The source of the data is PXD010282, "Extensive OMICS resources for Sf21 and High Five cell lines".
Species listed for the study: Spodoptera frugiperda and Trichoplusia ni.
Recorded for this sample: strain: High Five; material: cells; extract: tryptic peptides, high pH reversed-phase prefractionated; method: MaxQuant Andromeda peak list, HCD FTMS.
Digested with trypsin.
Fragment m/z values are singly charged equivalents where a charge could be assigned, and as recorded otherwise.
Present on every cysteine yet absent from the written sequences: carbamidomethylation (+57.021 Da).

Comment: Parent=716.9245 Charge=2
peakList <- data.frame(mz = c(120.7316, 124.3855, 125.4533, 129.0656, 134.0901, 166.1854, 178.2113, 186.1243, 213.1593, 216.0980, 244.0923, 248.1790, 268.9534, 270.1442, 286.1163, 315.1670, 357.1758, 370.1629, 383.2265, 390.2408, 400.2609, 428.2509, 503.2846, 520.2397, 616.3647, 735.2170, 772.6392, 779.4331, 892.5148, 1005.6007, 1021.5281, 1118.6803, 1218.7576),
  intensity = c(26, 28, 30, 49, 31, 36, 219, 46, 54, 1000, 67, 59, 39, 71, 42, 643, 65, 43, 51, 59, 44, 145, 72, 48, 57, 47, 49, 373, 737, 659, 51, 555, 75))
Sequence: TNVLILYLNELK
Confidence in the match: high, 99%
Elemental formula: C67H113N15O19
Error: +0.5 ppm
From protein: Protein disulfide-isomerase A5 (LOC113493919, A0A7E5VHF2)
Location: 52-63
Order taken from the database: T1-N2, N9-K12
Peak identities: 503.2846 is y4, 616.3647 is y5, 779.4331 is y6, 892.5148 is y7, 1005.6007 is y8, 1118.6803 is y9, 216.0980 is b2, 315.1670 is b3, 428.2509 is b4, 213.1593 is internal-VL, 244.0923 is internal-NE, 357.1758 is internal-LNE, 390.2408 is internal-ILY, 520.2397 is internal-YLNE